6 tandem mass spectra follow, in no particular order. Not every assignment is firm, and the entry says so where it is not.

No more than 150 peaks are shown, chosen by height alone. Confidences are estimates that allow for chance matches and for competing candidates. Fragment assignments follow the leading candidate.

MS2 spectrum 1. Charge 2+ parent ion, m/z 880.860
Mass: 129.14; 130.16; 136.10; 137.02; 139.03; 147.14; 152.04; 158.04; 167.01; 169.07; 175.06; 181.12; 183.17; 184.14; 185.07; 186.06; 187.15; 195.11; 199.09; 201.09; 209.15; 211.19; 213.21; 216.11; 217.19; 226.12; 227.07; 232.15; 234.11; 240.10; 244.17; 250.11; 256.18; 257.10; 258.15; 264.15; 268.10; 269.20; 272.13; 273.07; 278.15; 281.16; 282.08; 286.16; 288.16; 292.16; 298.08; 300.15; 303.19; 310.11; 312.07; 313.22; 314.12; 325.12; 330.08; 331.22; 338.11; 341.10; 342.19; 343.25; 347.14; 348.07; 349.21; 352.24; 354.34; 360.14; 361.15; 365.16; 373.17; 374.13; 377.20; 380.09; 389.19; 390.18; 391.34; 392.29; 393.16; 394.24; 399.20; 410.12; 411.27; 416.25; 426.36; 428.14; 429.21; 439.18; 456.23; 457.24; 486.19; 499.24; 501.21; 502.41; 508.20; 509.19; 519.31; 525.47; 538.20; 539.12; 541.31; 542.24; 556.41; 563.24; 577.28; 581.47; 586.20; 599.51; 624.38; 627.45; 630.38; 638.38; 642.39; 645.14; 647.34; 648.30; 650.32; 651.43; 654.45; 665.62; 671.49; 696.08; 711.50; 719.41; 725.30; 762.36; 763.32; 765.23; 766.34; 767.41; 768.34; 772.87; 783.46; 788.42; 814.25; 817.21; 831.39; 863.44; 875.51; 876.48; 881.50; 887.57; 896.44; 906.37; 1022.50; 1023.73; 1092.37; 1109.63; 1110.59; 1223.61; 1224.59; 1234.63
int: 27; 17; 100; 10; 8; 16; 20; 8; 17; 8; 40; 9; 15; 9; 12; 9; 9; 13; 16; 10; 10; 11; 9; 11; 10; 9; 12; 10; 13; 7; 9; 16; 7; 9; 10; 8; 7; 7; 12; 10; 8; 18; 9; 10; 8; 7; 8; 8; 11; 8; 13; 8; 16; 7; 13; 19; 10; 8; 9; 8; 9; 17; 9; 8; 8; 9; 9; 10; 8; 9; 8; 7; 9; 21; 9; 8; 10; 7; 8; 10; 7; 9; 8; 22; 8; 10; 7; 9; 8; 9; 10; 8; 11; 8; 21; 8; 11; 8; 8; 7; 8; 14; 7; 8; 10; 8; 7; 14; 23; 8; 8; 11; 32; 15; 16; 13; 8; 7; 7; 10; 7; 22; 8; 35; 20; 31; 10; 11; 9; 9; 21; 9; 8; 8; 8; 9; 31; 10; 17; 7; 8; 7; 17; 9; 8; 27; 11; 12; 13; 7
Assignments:
m/z 158.04: y_1-NH3
m/z 175.06: y_1
m/z 256.18: b_3-H2O
m/z 286.16: y_2-NH3
m/z 303.19: y_2
m/z 373.17: y_3-NH3
m/z 390.18: y_3
m/z 519.31: y_4
m/z 538.20: b_5
m/z 647.34: y_5
m/z 648.30: y_5 M+1
m/z 762.36: y_6
m/z 763.32: y_6 M+1
m/z 788.42: b_8-H3PO4
m/z 875.51: y_7
m/z 876.48: y_7 M+1
m/z 1022.50: y_8
m/z 1109.63: y_9
m/z 1110.59: y_9 M+1
m/z 1223.61: y_10
Assignment: GSES[+79.9663]PNSFLDQESQR
Match confidence: fairly confident, 95%
PTMs: phosphorylation on S4
Molecular formula: C68H106N21O32P
Explained intensity: 20%

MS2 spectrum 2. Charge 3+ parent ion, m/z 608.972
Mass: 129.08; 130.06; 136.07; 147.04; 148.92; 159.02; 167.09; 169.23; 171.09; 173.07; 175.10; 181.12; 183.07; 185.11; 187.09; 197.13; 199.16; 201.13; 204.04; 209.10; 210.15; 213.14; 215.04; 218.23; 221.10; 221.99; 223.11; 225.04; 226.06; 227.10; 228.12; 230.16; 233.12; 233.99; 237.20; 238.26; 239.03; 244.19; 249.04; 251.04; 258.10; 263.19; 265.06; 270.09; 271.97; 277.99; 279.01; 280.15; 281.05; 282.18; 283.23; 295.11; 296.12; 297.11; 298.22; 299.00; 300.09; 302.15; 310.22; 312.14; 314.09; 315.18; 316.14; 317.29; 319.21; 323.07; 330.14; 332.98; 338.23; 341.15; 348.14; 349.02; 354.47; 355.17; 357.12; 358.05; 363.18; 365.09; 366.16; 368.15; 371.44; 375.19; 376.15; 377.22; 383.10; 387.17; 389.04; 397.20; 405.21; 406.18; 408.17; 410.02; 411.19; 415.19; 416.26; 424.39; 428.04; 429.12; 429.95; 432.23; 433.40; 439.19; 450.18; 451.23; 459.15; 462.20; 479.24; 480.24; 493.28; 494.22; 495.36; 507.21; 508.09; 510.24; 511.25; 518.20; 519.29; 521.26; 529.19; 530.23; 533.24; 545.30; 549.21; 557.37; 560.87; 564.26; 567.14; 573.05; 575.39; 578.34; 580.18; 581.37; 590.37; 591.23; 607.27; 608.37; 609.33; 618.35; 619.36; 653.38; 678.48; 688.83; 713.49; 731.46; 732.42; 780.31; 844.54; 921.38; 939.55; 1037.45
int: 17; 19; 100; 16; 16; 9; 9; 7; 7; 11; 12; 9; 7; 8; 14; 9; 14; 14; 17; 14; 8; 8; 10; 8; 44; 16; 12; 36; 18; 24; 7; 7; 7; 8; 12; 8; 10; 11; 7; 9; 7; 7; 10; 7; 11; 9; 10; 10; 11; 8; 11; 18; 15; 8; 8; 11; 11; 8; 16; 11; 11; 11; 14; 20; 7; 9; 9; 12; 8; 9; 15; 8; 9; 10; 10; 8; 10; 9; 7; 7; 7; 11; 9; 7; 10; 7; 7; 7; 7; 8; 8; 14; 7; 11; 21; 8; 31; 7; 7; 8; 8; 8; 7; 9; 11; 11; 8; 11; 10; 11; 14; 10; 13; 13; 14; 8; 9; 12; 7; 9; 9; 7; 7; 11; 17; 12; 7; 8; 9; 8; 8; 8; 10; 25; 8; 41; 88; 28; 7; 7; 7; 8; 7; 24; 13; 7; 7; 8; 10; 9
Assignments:
m/z 129.08: y_1-H2O
m/z 130.06: y_1-NH3
m/z 147.04: y_1
m/z 187.09: y_2-NH3
m/z 201.13: b_2
m/z 317.29: y_3
m/z 341.15: b_4-H2O
m/z 416.26: y_4
m/z 618.35: y_6
m/z 619.36: y_6 M+1
m/z 653.38: b_7-H3PO4
m/z 731.46: y_7
m/z 732.42: y_7 M+1
m/z 844.54: y_8
Assignment: LSSAS[+79.9663]PQETIISDVLGK
Match confidence: leaning, 65%
Next best: LSS[+79.9663]ASPQETIISDVLGK, doubtful, 25%; LS[+79.9663]SASPQETIISDVLGK, doubtful, 5%

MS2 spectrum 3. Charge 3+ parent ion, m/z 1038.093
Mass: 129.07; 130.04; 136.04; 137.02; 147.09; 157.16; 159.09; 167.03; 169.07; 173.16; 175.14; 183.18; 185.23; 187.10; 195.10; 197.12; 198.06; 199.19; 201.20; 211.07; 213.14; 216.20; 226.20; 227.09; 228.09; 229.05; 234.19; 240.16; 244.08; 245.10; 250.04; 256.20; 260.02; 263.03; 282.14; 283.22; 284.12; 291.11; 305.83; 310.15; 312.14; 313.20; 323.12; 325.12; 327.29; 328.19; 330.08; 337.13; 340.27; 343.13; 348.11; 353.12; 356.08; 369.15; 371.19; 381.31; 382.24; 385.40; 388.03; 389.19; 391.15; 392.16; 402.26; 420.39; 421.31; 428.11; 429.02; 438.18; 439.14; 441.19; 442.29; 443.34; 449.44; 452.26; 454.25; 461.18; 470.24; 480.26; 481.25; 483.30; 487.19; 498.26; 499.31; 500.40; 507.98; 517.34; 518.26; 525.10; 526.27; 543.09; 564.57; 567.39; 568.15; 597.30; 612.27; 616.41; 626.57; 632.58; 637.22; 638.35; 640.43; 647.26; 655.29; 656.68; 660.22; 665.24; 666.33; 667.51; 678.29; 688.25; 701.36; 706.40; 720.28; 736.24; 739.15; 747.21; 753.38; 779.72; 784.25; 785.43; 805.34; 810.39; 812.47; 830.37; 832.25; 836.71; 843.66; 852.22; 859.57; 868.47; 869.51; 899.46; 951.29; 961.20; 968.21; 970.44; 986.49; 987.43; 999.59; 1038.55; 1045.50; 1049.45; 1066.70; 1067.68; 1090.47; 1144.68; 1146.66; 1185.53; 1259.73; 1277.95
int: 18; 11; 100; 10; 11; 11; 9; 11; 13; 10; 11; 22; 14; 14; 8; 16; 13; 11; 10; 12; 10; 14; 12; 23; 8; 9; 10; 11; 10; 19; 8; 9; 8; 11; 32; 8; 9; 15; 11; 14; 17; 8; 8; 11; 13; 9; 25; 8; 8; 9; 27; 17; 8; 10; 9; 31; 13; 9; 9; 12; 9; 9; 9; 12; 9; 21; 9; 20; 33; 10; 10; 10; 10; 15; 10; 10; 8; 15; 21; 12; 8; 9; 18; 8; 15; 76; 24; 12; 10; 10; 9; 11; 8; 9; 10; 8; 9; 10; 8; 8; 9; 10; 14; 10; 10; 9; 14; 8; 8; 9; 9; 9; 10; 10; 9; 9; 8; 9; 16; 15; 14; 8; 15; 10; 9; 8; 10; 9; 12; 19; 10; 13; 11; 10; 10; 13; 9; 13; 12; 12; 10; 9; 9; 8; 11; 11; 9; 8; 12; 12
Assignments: no ion series assigned
Assignment: unknown

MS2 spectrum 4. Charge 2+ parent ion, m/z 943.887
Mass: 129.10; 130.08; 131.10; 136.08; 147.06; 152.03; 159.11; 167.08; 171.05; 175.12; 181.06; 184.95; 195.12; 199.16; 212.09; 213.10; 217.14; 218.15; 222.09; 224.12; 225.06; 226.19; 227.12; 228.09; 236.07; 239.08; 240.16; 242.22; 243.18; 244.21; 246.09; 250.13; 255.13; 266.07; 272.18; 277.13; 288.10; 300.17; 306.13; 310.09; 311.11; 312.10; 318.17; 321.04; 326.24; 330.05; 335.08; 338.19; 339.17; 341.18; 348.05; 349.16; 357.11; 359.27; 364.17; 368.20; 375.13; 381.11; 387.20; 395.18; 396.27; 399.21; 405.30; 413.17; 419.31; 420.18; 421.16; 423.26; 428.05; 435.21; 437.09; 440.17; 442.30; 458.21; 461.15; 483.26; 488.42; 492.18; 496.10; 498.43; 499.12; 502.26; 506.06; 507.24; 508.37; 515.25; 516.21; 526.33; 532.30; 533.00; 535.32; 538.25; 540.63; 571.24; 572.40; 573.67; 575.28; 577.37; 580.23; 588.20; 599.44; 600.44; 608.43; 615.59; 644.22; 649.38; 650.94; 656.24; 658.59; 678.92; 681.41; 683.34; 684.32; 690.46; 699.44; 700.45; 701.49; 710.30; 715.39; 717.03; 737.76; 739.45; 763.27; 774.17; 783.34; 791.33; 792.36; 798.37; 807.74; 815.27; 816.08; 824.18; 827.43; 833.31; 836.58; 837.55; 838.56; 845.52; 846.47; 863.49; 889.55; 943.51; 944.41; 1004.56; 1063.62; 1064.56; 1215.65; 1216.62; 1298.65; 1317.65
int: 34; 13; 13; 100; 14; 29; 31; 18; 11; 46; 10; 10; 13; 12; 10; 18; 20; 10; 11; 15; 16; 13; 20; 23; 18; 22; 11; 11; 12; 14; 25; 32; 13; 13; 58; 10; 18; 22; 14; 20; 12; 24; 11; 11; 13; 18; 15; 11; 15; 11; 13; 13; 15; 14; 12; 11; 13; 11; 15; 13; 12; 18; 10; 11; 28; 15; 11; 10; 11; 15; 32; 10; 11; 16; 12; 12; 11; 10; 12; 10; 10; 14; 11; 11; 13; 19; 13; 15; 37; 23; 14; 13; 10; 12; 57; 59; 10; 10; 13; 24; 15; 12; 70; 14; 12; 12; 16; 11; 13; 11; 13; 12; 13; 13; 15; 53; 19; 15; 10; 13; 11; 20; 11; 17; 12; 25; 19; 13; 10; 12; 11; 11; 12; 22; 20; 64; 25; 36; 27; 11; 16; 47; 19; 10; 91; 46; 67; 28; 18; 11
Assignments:
m/z 131.10: a_2
m/z 159.11: b_2
m/z 175.12: y_1
m/z 228.09: b_3-H2O
m/z 246.09: b_3
m/z 357.11: b_4-H2O
m/z 375.13: b_4
m/z 458.21: b_5-H2O or y_4
m/z 532.30: y_10^2
m/z 572.40: y_6
m/z 700.45: y_7
m/z 701.49: y_7 M+1
m/z 824.18: b_7
m/z 837.55: y_8
m/z 838.56: y_8 M+1
m/z 1063.62: y_10
m/z 1064.56: y_10 M+1
Assignment: SASETS[+79.9663]T[+79.9663]PEHQGGGLLR
Match confidence: tentative, 45%
Next best: SASET[+79.9663]ST[+79.9663]PEHQGGGLLR, doubtful, 35%; SAS[+79.9663]ETST[+79.9663]PEHQGGGLLR, doubtful, 10%

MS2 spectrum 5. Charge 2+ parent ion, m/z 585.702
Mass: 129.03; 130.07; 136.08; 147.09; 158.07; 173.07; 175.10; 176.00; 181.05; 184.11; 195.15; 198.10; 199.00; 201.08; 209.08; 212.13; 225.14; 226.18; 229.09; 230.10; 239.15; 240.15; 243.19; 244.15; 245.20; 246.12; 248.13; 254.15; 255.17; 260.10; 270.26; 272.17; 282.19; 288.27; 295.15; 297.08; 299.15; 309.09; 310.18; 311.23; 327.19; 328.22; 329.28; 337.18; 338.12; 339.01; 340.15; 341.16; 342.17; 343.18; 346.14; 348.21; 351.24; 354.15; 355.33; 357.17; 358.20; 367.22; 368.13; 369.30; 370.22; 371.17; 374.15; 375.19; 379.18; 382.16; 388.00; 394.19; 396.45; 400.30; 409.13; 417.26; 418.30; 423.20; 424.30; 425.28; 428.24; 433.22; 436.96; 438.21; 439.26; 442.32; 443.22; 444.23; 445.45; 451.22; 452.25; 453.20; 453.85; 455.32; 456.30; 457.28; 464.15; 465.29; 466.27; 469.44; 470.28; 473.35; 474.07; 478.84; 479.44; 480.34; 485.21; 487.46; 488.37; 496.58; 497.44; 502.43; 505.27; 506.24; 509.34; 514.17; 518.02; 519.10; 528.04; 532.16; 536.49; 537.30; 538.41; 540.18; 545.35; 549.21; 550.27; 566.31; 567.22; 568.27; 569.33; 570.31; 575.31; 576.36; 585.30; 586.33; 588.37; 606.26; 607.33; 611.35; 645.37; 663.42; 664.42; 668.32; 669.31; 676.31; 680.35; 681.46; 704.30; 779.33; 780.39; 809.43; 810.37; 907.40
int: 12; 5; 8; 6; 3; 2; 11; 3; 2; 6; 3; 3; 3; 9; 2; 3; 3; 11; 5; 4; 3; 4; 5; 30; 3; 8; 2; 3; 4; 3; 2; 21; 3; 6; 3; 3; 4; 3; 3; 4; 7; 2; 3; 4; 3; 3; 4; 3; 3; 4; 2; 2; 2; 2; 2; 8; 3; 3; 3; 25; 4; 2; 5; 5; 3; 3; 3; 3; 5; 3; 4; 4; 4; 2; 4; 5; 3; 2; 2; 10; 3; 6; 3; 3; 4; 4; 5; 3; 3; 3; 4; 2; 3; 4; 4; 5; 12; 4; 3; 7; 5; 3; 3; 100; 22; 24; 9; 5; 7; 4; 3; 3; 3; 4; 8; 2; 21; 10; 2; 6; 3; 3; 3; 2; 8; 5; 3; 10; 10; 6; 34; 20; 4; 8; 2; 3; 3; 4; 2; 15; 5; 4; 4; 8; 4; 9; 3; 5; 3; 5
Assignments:
m/z 175.10: y_1
m/z 184.11: b_3-H3PO4
m/z 225.14: b_2
m/z 272.17: y_2
m/z 299.15: b_4-H3PO4
m/z 369.30: y_3
m/z 370.22: y_3 M+1
m/z 438.21: y_4-H3PO4
m/z 439.26: y_4-H3PO4 M+1
m/z 575.31: y_5-H3PO4
m/z 704.30: b_7-H3PO4
Assignment: S[+79.9663]GGDTHS[+79.9663]PPR
Match confidence: confident, 98%
PTMs: phosphorylation on S1 and phosphorylation on S7
Molecular formula: C40H65N15O22P2
Explained intensity: 11%

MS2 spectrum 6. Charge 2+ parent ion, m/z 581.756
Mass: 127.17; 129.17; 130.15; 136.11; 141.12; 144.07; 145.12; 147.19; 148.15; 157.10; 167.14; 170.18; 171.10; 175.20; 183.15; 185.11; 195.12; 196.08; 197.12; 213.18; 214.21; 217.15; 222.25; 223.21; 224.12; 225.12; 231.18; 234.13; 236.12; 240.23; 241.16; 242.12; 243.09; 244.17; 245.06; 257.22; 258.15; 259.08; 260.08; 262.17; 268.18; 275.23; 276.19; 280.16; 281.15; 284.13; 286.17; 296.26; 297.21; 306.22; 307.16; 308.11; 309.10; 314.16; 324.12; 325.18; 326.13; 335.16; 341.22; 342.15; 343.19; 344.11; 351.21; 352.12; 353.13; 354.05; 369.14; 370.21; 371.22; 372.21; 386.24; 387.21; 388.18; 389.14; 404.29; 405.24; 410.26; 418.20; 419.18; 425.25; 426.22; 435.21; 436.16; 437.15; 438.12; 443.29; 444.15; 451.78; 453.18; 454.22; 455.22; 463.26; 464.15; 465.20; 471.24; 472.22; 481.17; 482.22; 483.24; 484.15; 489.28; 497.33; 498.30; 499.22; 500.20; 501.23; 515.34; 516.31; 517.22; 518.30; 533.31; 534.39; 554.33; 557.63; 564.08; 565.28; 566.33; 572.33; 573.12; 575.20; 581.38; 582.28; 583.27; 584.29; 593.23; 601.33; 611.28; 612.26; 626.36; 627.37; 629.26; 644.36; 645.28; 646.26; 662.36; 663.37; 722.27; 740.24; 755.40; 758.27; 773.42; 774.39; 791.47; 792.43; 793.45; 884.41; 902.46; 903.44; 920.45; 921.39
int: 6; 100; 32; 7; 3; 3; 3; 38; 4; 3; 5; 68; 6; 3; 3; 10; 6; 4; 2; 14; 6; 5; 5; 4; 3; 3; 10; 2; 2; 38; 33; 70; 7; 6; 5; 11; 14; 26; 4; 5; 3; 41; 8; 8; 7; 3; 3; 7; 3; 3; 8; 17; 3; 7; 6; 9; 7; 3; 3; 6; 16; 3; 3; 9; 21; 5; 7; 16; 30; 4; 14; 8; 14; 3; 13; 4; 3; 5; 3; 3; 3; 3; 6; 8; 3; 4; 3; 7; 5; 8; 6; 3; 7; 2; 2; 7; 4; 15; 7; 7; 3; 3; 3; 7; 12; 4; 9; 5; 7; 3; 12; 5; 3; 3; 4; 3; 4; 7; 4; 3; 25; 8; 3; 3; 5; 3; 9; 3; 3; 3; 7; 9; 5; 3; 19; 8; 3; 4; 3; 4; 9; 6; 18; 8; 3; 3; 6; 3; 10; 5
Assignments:
m/z 129.17: y_1-H2O
m/z 147.19: y_1
m/z 225.12: b_2-H2O
m/z 343.19: a_3
m/z 353.13: b_3-H2O
m/z 371.22: b_3
m/z 372.21: b_3 M+1
m/z 482.22: b_4-H2O
m/z 500.20: b_4
m/z 501.23: b_4 M+1
m/z 920.45: y_7
m/z 921.39: y_7 M+1
Assignment: ELKEY[+79.9663]SDAK
Match confidence: fairly confident, 95%
PTMs: phosphorylation on Y5
Molecular formula: C47H76N11O21P
Explained intensity: 19%

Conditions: The sample analysed here came from Mus musculus. Run on Orbitrap Fusion Lumos. Fragment tolerance: 0.5 m/z.